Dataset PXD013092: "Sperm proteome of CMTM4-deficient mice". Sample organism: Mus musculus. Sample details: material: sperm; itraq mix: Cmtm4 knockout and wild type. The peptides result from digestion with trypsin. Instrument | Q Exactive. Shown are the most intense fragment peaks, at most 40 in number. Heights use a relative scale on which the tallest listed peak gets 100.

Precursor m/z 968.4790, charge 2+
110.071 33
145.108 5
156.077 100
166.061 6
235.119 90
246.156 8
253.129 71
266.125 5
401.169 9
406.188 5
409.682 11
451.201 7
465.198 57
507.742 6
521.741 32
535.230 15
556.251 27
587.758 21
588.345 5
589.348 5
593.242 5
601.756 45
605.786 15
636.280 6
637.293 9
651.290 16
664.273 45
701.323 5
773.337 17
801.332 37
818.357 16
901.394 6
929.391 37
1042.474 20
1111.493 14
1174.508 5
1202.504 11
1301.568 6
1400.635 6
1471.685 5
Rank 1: [+144.1021]-TC[+57.0215]EEHQLC[+57.0215]VVAVLPH, very strong, 99%
Modified residues: an iTRAQ 4-plex tag on the N-terminus, carbamidomethylation on C2 and carbamidomethylation on C8
Precursor mass error: -1.5 ppm
Explained intensity: 75%
Taxon: Mus musculus
Precursor neutral mass: 1934.943 Da
Cleavage: one end was not made by the enzyme
Order not fixed by the main ion series: V12-L13
Ions assigned: {"y1+": 156.077, "y2-H2O+": 235.119, "y2+": 253.129, "b4+": 664.273, "b8++": 601.756, "b5+": 801.332, "b6+": 929.391, "immonium H": 110.071, "b7++": 521.741, "b7+": 1042.474, "a5+": 773.337, "b9++": 651.290, "b3+": 535.230, "b8+": 1202.504, "b1+": 246.156, "a4+": 636.280, "b9+": 1301.568, "b10+": 1400.635, "a6+": 901.394, "intact tag": 145.108, "internal-HQ": 266.125, "b11+": 1471.685, "b2+": 406.188, "b8-NH3++": 593.242, "a8+": 1174.508}